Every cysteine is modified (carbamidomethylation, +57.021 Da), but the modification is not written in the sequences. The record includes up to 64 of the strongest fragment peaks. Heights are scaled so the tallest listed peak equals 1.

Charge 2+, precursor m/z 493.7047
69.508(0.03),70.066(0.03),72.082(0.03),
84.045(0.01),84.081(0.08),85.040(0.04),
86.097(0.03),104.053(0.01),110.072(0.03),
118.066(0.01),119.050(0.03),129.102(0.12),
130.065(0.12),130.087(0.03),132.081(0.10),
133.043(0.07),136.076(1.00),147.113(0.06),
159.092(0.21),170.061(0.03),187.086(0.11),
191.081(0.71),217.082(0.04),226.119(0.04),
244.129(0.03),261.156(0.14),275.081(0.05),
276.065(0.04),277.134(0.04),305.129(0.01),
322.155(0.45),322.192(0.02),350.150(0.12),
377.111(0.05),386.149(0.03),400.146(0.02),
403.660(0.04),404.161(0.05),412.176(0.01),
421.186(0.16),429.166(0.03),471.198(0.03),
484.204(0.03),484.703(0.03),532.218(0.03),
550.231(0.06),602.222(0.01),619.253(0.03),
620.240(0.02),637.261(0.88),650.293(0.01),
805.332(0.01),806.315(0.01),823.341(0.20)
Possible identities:
1. YWSECNK (99%)
Formula: C43H59N11O14S
Calculated mass: 985.3964 Da
Bonds covered: 6 of 6
Order not shown by the fragments: none
Assignments: 147.113 = y1; 261.156 = y2; 421.186 = y3; 550.231 = y4; 637.261 = y5; 823.341 = y6; 412.176 = y6(2+); 350.150 = b2; 129.102 = y1-18; 130.087 = y1-17; 244.129 = y2-17; 404.161 = y3-17; 532.218 = y4-18; 619.253 = y5-18; 620.240 = y5-17; 805.332 = y6-18; 806.315 = y6-17; 403.660 = y6-17(2+); 322.155 = a2; 484.703 = precursor-18(2+); 217.082 = internal SE; 275.081 = internal CN; 377.111 = internal SEC; 84.045 = imm(E-18); 84.081 = imm(K-17); 133.043 = imm(C(cam)); 136.076 = imm(Y); 159.092 = imm(W)

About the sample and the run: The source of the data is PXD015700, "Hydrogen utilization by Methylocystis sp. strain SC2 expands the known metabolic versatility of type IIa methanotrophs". Taxonomy: Methylocystis hydrogenophila. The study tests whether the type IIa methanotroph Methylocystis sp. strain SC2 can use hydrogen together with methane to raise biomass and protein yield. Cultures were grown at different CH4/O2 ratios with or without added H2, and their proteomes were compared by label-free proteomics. Recorded for this sample: strain: SC2; material: cells. The peptides come from proteins digested with trypsin. Source instrument: Q Exactive.